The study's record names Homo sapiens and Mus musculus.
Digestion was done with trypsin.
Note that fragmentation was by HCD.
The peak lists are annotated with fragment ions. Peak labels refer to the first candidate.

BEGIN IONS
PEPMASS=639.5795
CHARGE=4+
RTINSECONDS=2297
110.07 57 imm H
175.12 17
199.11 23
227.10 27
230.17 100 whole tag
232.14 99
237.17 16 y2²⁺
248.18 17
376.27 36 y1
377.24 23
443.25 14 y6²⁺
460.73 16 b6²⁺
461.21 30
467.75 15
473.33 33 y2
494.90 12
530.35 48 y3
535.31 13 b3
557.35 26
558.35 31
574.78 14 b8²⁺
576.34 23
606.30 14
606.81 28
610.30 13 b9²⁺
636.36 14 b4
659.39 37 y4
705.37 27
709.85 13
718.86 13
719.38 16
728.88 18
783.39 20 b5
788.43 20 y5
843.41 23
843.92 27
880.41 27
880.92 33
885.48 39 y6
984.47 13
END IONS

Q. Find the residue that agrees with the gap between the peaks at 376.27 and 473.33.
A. Peak-to-peak difference 97.06; matches proline (P), residue mass 97.05.

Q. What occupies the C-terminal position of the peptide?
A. Lysine [K].

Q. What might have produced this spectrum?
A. [+229.1629]-SAFTM[+15.9949]HVEAGHSAVPEEGPK[+229.1629] (prob. 99%)